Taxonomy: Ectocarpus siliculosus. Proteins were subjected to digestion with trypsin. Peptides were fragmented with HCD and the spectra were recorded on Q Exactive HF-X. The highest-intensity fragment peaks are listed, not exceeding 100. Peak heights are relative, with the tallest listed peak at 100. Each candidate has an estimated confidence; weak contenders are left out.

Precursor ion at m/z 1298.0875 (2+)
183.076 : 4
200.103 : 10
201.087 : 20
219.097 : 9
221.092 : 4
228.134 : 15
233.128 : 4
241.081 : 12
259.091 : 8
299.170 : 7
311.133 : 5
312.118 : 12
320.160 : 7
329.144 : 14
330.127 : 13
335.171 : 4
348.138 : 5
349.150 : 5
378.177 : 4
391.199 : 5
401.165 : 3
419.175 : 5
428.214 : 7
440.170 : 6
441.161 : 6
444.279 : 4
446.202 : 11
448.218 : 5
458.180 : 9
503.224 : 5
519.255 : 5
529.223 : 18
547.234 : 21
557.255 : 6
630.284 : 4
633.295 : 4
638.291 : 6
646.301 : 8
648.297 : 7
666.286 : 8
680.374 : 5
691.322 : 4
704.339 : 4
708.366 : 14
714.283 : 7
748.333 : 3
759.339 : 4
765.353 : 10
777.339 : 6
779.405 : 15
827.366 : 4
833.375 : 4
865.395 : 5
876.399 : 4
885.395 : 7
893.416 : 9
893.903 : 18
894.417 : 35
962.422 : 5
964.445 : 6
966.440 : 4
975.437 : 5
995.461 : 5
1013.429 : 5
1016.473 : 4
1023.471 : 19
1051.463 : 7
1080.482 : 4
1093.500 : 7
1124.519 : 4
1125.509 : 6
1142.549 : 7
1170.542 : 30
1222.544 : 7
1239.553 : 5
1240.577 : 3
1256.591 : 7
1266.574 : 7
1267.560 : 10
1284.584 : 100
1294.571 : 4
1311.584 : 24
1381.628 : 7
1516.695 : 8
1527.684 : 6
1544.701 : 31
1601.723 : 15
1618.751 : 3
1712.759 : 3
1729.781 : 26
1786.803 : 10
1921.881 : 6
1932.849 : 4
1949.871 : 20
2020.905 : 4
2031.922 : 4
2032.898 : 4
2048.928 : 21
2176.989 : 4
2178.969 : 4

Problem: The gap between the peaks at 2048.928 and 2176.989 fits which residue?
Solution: A difference of 128.061 is observed; it matches glutamine (Q), residue mass 128.059.

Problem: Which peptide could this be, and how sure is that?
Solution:
1. SALGELHADEFNPYGQGYVQAEEA (very high, 99%)

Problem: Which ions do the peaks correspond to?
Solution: 200.103 QA internal | 201.087 y2-H2O | 219.097 y2 | 221.092 YG internal | 228.134 VQ internal | 241.081 EE-H2O internal | 259.091 EE internal | 299.170 VQA internal | 311.133 QAE-H2O internal | 320.160 GYV internal | 329.144 QAE internal | 330.127 y3-H2O | 348.138 y3 | 349.150 YGQ internal | 391.199 YVQ internal | 401.165 y4-H2O | 419.175 y4 | 428.214 VQAE internal | 446.202 PYGQ internal | 448.218 QGYV internal | 503.224 PYGQG internal | 529.223 y5-H2O | 547.234 y5 | 646.301 y6 | 666.286 PYGQGY internal | 680.374 a7 | 691.322 b13++ | 708.366 b7 | 779.405 b8 | 865.395 b16++ | 885.395 b17-NH3++ | 893.903 b17++ | 966.440 b18-H2O++ | 975.437 b18++ | 1023.471 b10 | 1051.463 y10 | 1080.482 b20-NH3++ | 1124.519 b21++ | 1142.549 a11 | 1170.542 b11 | 1256.591 a12 | 1266.574 b12-H2O | 1267.560 b12-NH3 | 1284.584 b12 | 1311.584 y12 | 1381.628 b13 | 1516.695 a14 | 1527.684 b14-NH3 | 1544.701 b14 | 1601.723 b15 | 1712.759 b16-NH3 | 1729.781 b16 | 1786.803 b17 | 1932.849 b18-NH3 | 1949.871 b18 | 2031.922 b19-NH3 | 2048.928 b19 | 2176.989 b20

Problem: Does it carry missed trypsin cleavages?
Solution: None present.